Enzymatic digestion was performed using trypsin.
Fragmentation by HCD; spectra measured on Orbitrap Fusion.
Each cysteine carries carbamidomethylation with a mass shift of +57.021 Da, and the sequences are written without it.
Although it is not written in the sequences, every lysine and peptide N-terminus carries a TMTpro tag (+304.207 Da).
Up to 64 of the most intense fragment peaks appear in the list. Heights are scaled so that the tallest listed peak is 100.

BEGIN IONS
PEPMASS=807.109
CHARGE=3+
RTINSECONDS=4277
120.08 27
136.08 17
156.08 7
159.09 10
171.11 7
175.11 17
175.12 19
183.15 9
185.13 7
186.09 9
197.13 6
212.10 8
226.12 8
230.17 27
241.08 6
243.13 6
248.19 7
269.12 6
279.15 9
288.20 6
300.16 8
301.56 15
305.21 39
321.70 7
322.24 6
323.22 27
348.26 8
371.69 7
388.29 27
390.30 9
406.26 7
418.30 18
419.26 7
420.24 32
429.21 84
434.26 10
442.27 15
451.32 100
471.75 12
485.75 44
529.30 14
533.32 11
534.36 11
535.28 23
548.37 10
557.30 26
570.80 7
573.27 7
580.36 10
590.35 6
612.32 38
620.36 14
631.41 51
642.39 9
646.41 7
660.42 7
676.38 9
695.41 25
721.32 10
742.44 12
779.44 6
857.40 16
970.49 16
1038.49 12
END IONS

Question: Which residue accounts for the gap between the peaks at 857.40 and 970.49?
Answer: Delta = 113.09; match: leucine or isoleucine (L/I) (residue mass 113.08).

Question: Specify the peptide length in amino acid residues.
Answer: Its length is 17 residues.

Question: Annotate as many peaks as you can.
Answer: 451.32 is y1, 695.41 is y3, 442.27 is b1, 371.69 is b4²⁺, 857.40 is b5, 429.21 is b5²⁺, 970.49 is b6, 485.75 is b6²⁺, 535.28 is b7²⁺, 570.80 is b8²⁺, 534.36 is y2-CH4SO, 631.41 is y3-CH4SO, 612.32 is b9-H2O²⁺, 300.16 is int AVE, 305.21 is whole tag

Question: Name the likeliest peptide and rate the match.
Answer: HNADDIVATALAVEPM[Oxidation]K
Match confidence: 0.98
Other candidates: none

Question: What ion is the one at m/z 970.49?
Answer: The peak at m/z 970.49 is assigned to b6, which represents the first 6 residues (HNADDI), charge 1+.